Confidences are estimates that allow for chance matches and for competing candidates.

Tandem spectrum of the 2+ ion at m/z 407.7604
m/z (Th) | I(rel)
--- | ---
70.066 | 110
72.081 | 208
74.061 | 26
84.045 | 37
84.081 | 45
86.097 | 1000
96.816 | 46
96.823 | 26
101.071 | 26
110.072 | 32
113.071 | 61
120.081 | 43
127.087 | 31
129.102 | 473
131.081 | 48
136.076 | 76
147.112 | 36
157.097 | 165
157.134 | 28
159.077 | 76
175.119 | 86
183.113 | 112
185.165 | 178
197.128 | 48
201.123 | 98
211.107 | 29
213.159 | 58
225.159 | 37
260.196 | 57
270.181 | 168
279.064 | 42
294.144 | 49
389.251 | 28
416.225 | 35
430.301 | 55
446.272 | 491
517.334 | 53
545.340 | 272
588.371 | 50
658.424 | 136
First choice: GVLVGLTR
Conf.: 0.99
Modified residues: none
Molecular formula: C36H67N11O10
Calculated monoisotopic mass: 813.5072 Da
Bonds covered: 5 of 7
Order taken from the database: G1-V2, L6-T7
Fragment assignments: 175.119 = y(1) | 389.251 = y(3) | 446.272 = y(4) | 545.340 = y(5) | 658.424 = y(6) | 157.097 = b(2) | 270.181 = b(3) | 129.102 = a(2) | 185.165 = int(VL-CO) | 213.159 = int(VL) | 72.081 = imm(V) | 74.061 = imm(T) | 86.097 = imm(L/I)

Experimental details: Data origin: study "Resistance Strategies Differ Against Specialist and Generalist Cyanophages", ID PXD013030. Sample conditions: organism: Synechococcus; treatment: cyanophage infection. Proteins were subjected to digestion with trypsin. The measurements used Q Exactive as the mass spectrometer and HCD for fragmentation.